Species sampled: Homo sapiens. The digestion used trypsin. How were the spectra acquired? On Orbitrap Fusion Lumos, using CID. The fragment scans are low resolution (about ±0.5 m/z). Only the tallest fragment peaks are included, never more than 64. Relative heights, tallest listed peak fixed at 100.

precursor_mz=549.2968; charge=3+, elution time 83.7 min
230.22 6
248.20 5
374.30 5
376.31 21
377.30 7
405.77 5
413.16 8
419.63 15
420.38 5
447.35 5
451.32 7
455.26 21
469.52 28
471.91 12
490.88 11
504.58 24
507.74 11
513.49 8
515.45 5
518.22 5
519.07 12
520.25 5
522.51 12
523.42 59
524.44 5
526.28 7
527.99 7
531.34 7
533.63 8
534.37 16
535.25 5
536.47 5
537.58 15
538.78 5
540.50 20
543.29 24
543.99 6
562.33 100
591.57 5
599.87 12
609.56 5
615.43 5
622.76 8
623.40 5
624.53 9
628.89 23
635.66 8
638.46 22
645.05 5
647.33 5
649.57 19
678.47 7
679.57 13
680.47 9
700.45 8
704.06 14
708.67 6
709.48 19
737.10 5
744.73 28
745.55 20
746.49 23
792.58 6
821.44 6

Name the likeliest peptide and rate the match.
[TMT6plex]-REYC[Carbamidomethyl]VADFK[TMT6plex]
Estimated confidence: near certain, 99%

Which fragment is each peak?
- 562.33: b7 2+
- 523.42: y2
- 469.52: b5 2+
- 638.46: y3
- 376.31: y1
- 709.48: y4
- 419.63: b4 2+
- 377.30: y1 isotope
- 678.47: b3
- 524.44: y2 isotope
- 515.45: b2

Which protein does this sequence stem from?
Threonylcarbamoyladenosine tRNA methylthiotransferase (CDKAL1, Q5VV42), residues 335 to 343.

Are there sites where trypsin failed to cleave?
1, on the C-terminal side of R1.